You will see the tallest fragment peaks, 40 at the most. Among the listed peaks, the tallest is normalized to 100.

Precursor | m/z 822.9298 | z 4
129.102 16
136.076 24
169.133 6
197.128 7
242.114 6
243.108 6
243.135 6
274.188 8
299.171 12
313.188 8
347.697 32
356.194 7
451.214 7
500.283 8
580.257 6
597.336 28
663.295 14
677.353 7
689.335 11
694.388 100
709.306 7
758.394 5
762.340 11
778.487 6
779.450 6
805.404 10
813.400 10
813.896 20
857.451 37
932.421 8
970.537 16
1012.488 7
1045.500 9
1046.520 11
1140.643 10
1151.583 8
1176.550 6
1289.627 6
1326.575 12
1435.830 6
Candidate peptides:
- QPIEEEASSKEDPTPSKPVVGIIYPPPEVR	very likely
Mods: none
Precursor mass error: -0.7 ppm
Cleavages seen: 8 of 29
Measured neutral mass: 3287.690 Da
Order taken from the database: Q1-K17, P18-V20, G21-I22, P27-E28, V29-R30
Identified fragments: 274.19 is y2; 500.28 is y4; 597.34 is y5; 299.17 is y5^2; 694.39 is y6; 347.70 is y6^2; 857.45 is y7; 970.54 is y8; 1140.64 is y10; 1435.83 is y13; 451.21 is b4-NH3; 580.26 is b5-NH3; 709.31 is b6-NH3; 1326.58 is b12-NH3; 663.30 is b12-H2O^2; 762.34 is b14-H2O^2; 1151.58 is b22-NH3^2; 169.13 is PV-CO internal; 197.13 is PV internal; 243.14 is IE internal; 313.19 is PSK internal; 136.08 is immonium Y

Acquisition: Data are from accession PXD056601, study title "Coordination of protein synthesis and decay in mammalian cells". The sample was sourced from Mus musculus. Proteins were digested with trypsin. The instrument in this experiment was Orbitrap Exploris 480; ions were fragmented by HCD.